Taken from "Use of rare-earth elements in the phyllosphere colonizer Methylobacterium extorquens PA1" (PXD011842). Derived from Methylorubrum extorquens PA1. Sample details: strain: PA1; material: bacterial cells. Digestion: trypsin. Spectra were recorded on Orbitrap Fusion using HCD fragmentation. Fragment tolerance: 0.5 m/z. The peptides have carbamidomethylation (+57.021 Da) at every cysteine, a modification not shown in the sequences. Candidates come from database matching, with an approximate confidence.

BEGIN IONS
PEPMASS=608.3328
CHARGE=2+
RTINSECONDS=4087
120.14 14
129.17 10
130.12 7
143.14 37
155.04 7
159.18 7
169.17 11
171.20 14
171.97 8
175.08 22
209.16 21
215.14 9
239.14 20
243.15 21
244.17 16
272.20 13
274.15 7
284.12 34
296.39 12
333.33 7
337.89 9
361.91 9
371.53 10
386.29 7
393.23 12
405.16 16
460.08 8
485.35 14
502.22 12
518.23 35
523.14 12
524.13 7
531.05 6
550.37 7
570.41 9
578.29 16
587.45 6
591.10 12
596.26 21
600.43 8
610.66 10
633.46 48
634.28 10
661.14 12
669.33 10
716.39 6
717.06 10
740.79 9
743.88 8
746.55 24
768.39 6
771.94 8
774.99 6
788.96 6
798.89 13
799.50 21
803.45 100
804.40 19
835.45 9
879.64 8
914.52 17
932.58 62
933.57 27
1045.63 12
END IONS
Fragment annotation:
a(2)+: 143.14
b(2)+: 171.20
y(1)+: 175.08
b(3)+: 284.12
y(3)+: 405.16
y(4)+: 518.23
y(5)+: 633.46
y(5)+ isotope: 634.28
y(6)+: 746.55
y(7)+: 803.45
y(7)+ isotope: 804.40
y(8)-H2O+: 914.52
y(8)+: 932.58
y(8)+ isotope: 933.57
y(9)+: 1045.63
Candidates:
1. GLIEGIDLTER [0.99]
Theoretical neutral mass: 1214.6507 Da
Mass error: +0.3 ppm
Intensity explained: 48%
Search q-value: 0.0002
Organism: Methylorubrum extorquens
Measured neutral mass: 1214.651 Da